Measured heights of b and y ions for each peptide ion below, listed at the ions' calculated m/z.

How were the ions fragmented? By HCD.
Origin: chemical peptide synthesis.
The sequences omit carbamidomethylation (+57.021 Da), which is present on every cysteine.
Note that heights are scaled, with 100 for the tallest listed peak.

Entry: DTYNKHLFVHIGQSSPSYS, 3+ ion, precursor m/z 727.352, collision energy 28
956.471,100 [b17^2+]
864.429,82 [b15^2+]
269.113,63 [y2]
453.198,48 [y4]
106.050,25 [y1]
777.397,23 [b13^2+]
820.913,22 [b14^2+]
684.857,15 [b11^2+]
628.315,13 [b10^2+]
217.082,12 [b2]
1038.003,12 [b18^2+]
872.426,8 [b7]
1118.563,8 [b9]
713.367,7 [b12^2+]
356.145,5 [y3]
912.955,5 [b16^2+]
1019.495,5 [b8]
494.188,3 [b4]
581.280,3 [y11^2+]
622.283,3 [b5]
1255.622,3 [b10]
436.717,2 [b7^2+]
540.230,2 [y5]

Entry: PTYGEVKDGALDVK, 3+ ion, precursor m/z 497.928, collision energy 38
246.181,100 [y2]
147.113,79 [y1]
717.378,41 [y7]
199.108,35 [b2]
602.351,23 [y6]
548.235,18 [b5]
845.473,18 [y8]
361.208,15 [y3]
474.292,11 [y4]
1130.605,9 [y11]
419.193,8 [b4]
944.541,8 [y9]
565.806,7 [y11^2+]
1131.568,6 [b11]
697.862,5 [y13^2+]
362.171,4 [b3]
423.240,4 [y8^2+]
545.329,3 [y5]

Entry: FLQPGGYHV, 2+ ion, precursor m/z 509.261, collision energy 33
629.304,100 [y6]
255.145,47 [y2]
532.251,28 [y5]
261.160,25 [b2]
389.218,7 [b3]
418.208,7 [y3]
315.156,6 [y6^2+]
475.230,6 [y4]
757.363,2 [y7]
870.447,2 [y8]
118.086,1 [y1]
238.119,1 [y4^2+]
266.629,1 [y5^2+]

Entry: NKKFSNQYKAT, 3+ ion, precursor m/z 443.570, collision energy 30
120.066,100 [y1]
482.261,40 [y4]
605.322,40 [b10^2+]
191.103,26 [y2]
319.198,24 [y3]
607.830,24 [y10^2+]
543.783,19 [y9^2+]
360.195,18 [b6^2+]
243.145,15 [b2]
518.309,15 [b4]
569.804,14 [b9^2+]
610.320,14 [y5]
1010.505,14 [b8]
958.463,10 [y8]
424.225,9 [b7^2+]
847.442,9 [b7]
505.756,8 [b8^2+]
371.240,6 [b3]

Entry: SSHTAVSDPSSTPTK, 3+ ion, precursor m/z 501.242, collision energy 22
359.193,100 [y7^2+]
717.378,33 [y7]
785.342,33 [b8]
393.175,17 [b8^2+]
583.283,15 [b6]
620.325,13 [y6]
533.293,10 [y5]
484.215,8 [b5]
416.706,7 [y8^2+]
670.315,5 [b7]
292.145,4 [b6^2+]
345.213,4 [y3]
441.701,4 [b9^2+]
485.217,4 [b10^2+]
446.261,3 [y4]
335.661,2 [b7^2+]
413.178,2 [b4]
832.405,2 [y8]
919.437,2 [y9]
312.130,1 [b3]

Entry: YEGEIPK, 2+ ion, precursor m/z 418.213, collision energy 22
543.314,100 [y5]
293.113,40 [b2]
672.356,36 [y6]
244.166,28 [y2]
357.250,5 [y3]
479.177,4 [b4]
147.113,2 [y1]
592.261,2 [b5]
350.135,1 [b3]
486.292,1 [y4]

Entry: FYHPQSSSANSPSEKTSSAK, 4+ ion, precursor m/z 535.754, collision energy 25
647.318,100 [y13^2+]
690.834,65 [y14^2+]
568.283,60 [y11^2+]
564.939,50 [y17^3+]
603.802,50 [y12^2+]
467.746,35 [y9^2+]
664.980,35 [y19^3+]
448.198,25 [b3]
511.262,25 [y10^2+]
734.350,25 [y15^2+]
846.905,20 [y17^2+]
847.373,20 [b7]
147.113,15 [y1]
380.674,15 [b6^2+]
610.626,15 [y18^3+]
673.309,15 [b5]
337.158,10 [b5^2+]
424.190,10 [b7^2+]
431.881,10 [y13^3+]
934.484,10 [y9]
760.341,5 [b6]

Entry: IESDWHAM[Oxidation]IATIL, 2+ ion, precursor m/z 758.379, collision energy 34
243.134,100 [b2]
986.404,100 [b8]
245.186,60 [y2]
839.368,54 [b7]
493.705,49 [b8^2+]
1099.488,41 [b9]
768.331,40 [b6]
1170.525,35 [b10]
132.102,20 [y1]
1271.573,19 [b11]
550.247,15 [b9^2+]
420.188,8 [b7^2+]
445.193,7 [b4]
330.166,6 [b3]
631.272,6 [b5]
636.290,6 [b11^2+]
585.766,4 [b10^2+]
346.234,2 [y3]

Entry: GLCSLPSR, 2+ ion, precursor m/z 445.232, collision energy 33
359.204,100 [y3]
559.320,98 [y5]
719.350,90 [y6]
472.288,36 [y4]
171.113,20 [b2]
175.119,19 [y1]
360.179,8 [y6^2+]
331.143,7 [b3]
262.151,4 [y2]
418.175,1 [b4]

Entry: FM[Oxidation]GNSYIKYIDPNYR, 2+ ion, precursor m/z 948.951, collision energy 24
549.278,100 [y4]
940.452,33 [y7]
1348.624,33 [b11]
664.305,11 [y5]
1068.547,11 [y8]
801.899,6 [y13^2+]